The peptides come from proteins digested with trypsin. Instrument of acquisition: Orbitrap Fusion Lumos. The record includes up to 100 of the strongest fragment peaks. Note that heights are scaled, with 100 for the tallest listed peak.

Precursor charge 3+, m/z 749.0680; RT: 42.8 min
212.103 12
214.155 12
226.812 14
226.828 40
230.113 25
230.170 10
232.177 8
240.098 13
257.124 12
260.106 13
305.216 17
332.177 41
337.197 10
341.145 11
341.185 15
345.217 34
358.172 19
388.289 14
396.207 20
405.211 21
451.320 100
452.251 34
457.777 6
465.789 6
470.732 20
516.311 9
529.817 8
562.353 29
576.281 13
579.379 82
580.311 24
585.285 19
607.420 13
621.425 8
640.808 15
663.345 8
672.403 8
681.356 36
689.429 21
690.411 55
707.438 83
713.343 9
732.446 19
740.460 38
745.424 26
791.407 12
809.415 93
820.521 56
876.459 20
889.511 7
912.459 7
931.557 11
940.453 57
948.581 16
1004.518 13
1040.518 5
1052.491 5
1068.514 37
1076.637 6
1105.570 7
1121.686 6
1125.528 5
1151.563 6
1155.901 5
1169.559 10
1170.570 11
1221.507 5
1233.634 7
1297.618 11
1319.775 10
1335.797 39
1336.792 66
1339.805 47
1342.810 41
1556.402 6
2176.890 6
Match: (tmtpro)-M(ox)QTQMQTQQIQQK(tmtpro)
Confidence: 0.99
Other candidates: nothing close
Formula: C81[13C]14H163N23[15N]4O30S2
Share of listed intensity explained: 56%
Observed mass: 2244.182 Da
Residues whose order the peaks leave open: none
Peak identities: y1 = 451.32; b4 = 809.42; y3 = 707.44; y2 = 579.38; b5 = 940.45; y4 = 820.52; y3-NH3 = 690.41; b6 = 1068.51; b3 = 681.36; b1 = 452.25; y2-NH3 = 562.35; internal QT = 230.11; b2 = 580.31; y3-H2O = 689.43; b5-CH4SO = 876.46; internal QTQ = 358.17; tag ion = 305.22; y5 = 948.58; internal QM = 260.11; b6-CH4SO = 1004.52; internal QT-H2O = 212.10; b4-H2O = 791.41; internal QQ = 257.12; b8 = 1297.62; y5-NH3 = 931.56; b7 iso1 = 1170.57; b7 = 1169.56; b2-CH4SO = 516.31; b3-H2O = 663.35; a5 = 912.46; b7-CH4SO = 1105.57; y6 = 1076.64; a6 = 1040.52